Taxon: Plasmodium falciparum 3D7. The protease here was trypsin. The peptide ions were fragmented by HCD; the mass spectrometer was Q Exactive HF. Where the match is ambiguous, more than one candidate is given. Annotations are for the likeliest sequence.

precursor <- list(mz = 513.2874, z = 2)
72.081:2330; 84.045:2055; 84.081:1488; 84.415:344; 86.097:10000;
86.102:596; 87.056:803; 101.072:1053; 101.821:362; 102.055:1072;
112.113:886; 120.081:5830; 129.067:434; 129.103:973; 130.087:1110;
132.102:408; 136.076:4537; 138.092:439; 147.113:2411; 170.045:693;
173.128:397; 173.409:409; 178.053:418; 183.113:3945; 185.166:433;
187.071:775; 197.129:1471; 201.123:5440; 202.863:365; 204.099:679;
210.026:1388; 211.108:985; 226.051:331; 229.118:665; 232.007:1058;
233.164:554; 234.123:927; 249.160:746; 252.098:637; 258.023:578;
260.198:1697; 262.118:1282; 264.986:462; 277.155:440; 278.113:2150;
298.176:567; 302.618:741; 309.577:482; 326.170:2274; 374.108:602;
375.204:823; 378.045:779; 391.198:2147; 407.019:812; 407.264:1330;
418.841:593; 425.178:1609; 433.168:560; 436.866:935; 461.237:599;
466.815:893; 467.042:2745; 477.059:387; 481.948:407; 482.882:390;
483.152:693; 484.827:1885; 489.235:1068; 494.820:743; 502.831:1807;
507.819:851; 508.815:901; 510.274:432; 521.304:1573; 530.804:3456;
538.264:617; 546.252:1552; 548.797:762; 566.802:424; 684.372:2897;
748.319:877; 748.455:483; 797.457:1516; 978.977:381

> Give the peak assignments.
147.11 (y1 +K) | 260.20 (y2 +I) | 407.26 (y3 +F) | 521.30 (y4 +N) | 684.37 (y5 +Y) | 797.46 (y6 +L) | 229.12 (b2 +EV) | 129.10 (y1-H2O) | 130.09 (y1-NH3) | 211.11 (b2-H2O) | 102.06 (a1) | 201.12 (a2) | 375.20 (internal-NFI) | 391.20 (internal-LYN) | 538.26 (internal-LYNF) | 72.08 (imm. V) | 84.05 (imm. E-H2O) | 84.08 (imm. K-NH3) | 86.10 (imm. L/I) | 87.06 (imm. N) | 120.08 (imm. F) | 136.08 (imm. Y)

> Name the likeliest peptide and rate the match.
1. EVLYNFIK (prob. 99%)

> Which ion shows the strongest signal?
m/z 86.097 is due to imm. L/I, that is, the immonium ion of leucine or isoleucine.

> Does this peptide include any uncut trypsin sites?
Zero.

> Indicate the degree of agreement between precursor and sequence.
Using the theoretical m/z of 513.2869, one obtains an error of +0.9 ppm.

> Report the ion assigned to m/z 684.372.
m/z 684.372, ion y5, the last 5 residues (YNFIK), charge 1+.